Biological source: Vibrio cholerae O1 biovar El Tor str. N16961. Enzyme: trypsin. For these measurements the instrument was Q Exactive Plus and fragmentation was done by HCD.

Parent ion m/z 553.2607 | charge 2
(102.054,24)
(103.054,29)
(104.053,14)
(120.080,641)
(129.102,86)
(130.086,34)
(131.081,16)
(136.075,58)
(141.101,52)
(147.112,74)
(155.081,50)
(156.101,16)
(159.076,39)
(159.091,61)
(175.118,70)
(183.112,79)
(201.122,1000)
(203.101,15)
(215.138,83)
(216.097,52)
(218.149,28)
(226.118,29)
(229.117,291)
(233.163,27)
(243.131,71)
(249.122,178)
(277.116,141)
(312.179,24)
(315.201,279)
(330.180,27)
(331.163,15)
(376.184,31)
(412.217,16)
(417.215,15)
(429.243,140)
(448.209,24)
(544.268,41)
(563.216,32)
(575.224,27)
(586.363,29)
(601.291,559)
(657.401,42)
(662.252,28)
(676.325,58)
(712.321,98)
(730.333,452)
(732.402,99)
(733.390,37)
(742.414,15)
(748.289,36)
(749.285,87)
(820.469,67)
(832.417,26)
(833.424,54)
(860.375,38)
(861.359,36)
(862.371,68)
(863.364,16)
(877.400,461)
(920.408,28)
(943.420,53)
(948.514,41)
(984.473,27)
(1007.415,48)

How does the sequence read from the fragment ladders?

The precursor m/z of 553.2607 at charge 2+ translates to a neutral mass of 1104.507 Da.

Take water plus a proton (19.018) as the start and read the y series from the C-terminus:
y1 147.112: +128.094 = K
y2 218.149: +71.037 = A
y3 315.201: +97.052 = P
y4 429.243: +114.042 = N
y5 544.268: +115.025 = D
y6 601.291: +57.023 = G
y7 730.333: +129.042 = E
y8 877.400: +147.067 = F
What is left from the last y ion to MH+: 228.11 = a gap that may be D + L/I, or E + V (this step gives no order)

b ions, from the N-terminus, starting at a proton (1.007):
b2 229.117: +228.110 = a gap that may be D + L/I, or E + V, or M + P (this step gives no order)
b3 376.184: +147.067 = F

Result: <228.110>FEGDNPAK, incomplete where a mass is shown.

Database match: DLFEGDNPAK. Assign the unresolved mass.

- DL: calculated 228.111, observed 228.110
Peptide mass: 1104.509 Da (calculated).

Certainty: confident
Peak annotations: imm. E (102.054) | imm. F (120.080) | y1-H2O (129.102) | y1-NH3 (130.086) | y1 (147.112) | a2 (201.122) | y2 (218.149) | b2 (229.117) | internal-FE-CO (249.122) | internal-FE (277.116) | y3 (315.201) | b3 (376.184) | y4-NH3 (412.217) | y4 (429.243) | y5 (544.268) | y6 (601.291) | y7-H2O (712.321) | y7 (730.333) | y8-NH3 (860.375) | y8 (877.400)